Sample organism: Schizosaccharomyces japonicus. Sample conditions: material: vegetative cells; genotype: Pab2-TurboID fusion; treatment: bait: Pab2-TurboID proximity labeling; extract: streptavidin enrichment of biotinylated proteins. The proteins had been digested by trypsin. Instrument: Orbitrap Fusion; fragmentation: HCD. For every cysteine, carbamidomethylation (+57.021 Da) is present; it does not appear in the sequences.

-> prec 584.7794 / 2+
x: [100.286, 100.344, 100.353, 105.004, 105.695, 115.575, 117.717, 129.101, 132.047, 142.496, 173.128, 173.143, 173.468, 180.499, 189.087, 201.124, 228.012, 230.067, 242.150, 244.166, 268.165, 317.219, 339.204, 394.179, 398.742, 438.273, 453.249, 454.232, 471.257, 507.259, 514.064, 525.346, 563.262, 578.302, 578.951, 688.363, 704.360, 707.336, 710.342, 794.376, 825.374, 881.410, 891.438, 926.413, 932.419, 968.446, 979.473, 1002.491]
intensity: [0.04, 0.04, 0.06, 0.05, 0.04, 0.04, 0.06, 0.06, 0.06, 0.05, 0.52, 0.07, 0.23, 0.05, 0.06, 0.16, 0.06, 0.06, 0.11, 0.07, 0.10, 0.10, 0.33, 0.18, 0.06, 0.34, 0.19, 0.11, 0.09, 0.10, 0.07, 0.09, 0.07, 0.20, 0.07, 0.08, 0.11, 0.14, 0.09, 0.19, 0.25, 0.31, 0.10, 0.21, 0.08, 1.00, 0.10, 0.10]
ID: SLSSSEALCSK
Confidence: 0.99
PTMs: only the fixed ones; Precursor error: +0.1 ppm; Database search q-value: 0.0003; Protein's organism: Schizosaccharomyces japonicus
Fragment assignments:
394.179	y3
507.259	y4
578.302	y5
707.336	y6
794.376	y7
881.410	y8
968.446	y9
201.124	b2
173.128	a2